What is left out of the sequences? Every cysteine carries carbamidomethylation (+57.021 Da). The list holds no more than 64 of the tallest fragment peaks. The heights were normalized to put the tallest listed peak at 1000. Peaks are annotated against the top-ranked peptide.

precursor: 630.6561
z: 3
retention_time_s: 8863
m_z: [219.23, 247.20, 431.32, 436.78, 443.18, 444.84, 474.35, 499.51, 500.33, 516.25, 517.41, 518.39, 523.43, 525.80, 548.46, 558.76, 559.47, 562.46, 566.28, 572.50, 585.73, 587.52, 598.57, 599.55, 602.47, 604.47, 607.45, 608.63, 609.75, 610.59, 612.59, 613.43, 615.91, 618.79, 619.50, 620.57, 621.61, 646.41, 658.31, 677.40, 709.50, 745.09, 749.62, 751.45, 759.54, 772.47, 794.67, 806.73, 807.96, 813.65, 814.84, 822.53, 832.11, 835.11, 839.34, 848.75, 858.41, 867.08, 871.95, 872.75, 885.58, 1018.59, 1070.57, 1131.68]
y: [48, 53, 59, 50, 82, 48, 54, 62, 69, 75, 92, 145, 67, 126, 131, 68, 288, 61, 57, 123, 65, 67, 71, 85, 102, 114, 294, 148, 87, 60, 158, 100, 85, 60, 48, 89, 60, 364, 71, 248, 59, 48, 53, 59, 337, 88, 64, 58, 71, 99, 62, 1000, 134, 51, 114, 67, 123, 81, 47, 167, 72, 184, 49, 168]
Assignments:
- a2, 219.23
- b2, 247.20
- y4-H2O, 500.33
- y4, 518.39
- b10^2+, 566.28
- y10^2+, 607.45
- y5, 646.41
- b6, 677.40
- y12^2+, 709.50
- b13^2+, 751.45
- y6, 759.54
- b14^2+, 807.96
- y14-H2O^2+, 813.65
- y14^2+, 822.53
- b15^2+ or y7, 872.75
- b9, 1018.59
- b10, 1131.68
Proposed sequence: VFPEGFPDELLQELEK
Confidence: confident
Modified residues: none | Chemical formula: C88H132N18O28 | Calculated monoisotopic mass: 1888.9458 Da | Share of listed intensity explained: 46% | Cleavages seen: 9 of 15 | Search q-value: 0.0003 | Protein: Phosphopentomutase (drm, P46353) | Measured neutral mass: 1888.946 Da | Order taken from the database: V1-F2, P3-E4, G5-F6, P7-E9, E15-K16

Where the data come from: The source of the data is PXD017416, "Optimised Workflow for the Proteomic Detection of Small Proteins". Origin (species): Bacillus subtilis subsp. subtilis str. 168. Proteins were cut into peptides with trypsin. Fragmentation method: CID. MS2 resolution: low (0.5 m/z tolerance).